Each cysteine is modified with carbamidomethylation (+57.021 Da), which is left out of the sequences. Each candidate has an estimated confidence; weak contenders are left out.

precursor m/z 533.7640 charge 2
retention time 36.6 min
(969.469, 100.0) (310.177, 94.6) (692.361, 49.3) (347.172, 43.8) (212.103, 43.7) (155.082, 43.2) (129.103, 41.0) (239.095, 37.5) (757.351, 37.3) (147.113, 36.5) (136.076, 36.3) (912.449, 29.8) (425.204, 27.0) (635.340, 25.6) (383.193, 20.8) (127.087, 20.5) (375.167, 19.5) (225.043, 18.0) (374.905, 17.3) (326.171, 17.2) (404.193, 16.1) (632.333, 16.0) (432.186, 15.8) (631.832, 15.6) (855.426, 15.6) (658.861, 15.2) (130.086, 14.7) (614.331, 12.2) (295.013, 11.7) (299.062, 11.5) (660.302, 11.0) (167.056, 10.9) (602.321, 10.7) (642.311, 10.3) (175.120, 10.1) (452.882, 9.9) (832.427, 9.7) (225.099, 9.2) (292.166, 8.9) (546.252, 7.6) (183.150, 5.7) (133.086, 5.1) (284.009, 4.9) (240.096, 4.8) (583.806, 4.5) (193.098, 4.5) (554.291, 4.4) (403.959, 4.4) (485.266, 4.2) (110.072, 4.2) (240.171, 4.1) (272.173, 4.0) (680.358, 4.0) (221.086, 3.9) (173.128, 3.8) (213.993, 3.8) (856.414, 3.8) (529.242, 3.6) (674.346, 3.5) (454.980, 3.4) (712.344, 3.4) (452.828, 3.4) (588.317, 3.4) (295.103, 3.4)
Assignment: PGGYGPIDYK 0.99
Molecular formula: C50H71N11O15
Monoisotopic mass: 1065.5131 Da
Cleavages seen: 9 of 9
From protein: NADH dehydrogenase [ubiquinone] 1 alpha subcomplex subunit 13 (NDUFA13, Q9P0J0)
Order not fixed by the main ion series: none
Assignments:
969.47: y9
310.18: y2
692.36: y6
347.17: a4
212.10: b3
155.08: b2
129.10: y1-H2O
757.35: b8
147.11: y1
136.08: imm Y
912.45: y8
425.20: y3
635.34: y5
383.19: internal-GPID
127.09: a2
375.17: b4
326.17: internal-PID
404.19: a5
432.19: b5
855.43: y7
130.09: y1-NH3
292.17: y2-H2O
529.24: b6
674.35: y6-H2O

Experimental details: Source organism: Homo sapiens. Ion dissociation was performed by HCD.